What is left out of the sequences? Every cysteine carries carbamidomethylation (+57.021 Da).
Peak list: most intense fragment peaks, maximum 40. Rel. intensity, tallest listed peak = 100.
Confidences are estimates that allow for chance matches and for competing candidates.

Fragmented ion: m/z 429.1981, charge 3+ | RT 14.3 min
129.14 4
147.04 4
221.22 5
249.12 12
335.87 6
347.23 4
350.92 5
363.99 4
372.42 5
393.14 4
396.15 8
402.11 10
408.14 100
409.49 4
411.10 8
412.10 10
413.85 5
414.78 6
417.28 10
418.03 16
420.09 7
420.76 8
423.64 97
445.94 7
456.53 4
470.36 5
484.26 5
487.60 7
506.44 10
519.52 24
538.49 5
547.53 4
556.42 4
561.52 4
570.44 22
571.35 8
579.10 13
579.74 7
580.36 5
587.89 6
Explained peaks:
m/z 147.04: y1
m/z 347.23: y3
m/z 484.26: y4
m/z 372.42: y6 2+
m/z 445.94: y7 2+
m/z 519.52: y8 2+
m/z 587.89: y9 2+
m/z 249.12: b2
m/z 396.15: b3
m/z 402.11: b6 2+
m/z 470.36: b7 2+
m/z 570.44: b9 2+
m/z 129.14: y1-H2O
m/z 423.64: parent-H2O 3+
Peptide matches:
  (-17.03)-QHFM(+15.99)KMHAEK	likely, 70%
  (-17.03)-QHFMKM(+15.99)HAEK	unlikely, 30%
The peaks do not settle the modification site.

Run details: Sample details: run type: standard; material: synthetic tryptic peptide pool. Acquisition details: instrument Orbitrap Fusion ETD, fragmentation CID. Fragment m/z values are accurate only to about 0.5. Origin: chemical peptide synthesis.